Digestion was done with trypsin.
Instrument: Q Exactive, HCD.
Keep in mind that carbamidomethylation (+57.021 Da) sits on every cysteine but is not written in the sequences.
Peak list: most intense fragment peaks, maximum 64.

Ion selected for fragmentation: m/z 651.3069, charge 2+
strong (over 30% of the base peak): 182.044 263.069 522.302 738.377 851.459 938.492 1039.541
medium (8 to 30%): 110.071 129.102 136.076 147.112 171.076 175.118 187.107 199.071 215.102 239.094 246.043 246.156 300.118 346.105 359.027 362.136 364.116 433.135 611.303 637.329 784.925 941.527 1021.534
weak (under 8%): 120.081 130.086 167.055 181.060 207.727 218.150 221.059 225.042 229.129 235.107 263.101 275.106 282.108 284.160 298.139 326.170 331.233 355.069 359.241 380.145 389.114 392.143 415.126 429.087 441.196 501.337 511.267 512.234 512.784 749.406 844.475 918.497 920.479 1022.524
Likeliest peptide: DM[Oxidation]TSLTDYIAR, confident, 99%
PTMs: oxidation on M2
Chemical formula: C54H88N14O21S
Mass error: +1.8 ppm
Cleavage: one end was not made by the enzyme
Order not shown by the fragments: D1-M2
Matched peaks: y1+ +R (175.118) | y2+ +A (246.156) | y3+ +I (359.241) | y4+ +Y (522.302) | y5+ +D (637.329) | y6+ +T (738.377) | y7+ +L (851.459) | y8+ +S (938.492) | y9+ +T (1039.541) | b2+ +DM[Oxidation] (263.069) | b3+ +T (364.116) | y2-NH3+ (229.129) | y8-H2O+ (920.479) | y9-H2O+ (1021.534) | y9-H2O++ (511.267) | b2-CH4SO+ (199.071) | b3-CH4SO+ (300.118) | b3-H2O+ (346.105) | b4-H2O+ (433.135) | TDY-H2O internal (362.136) | TDY internal (380.145) | immonium Y (136.076)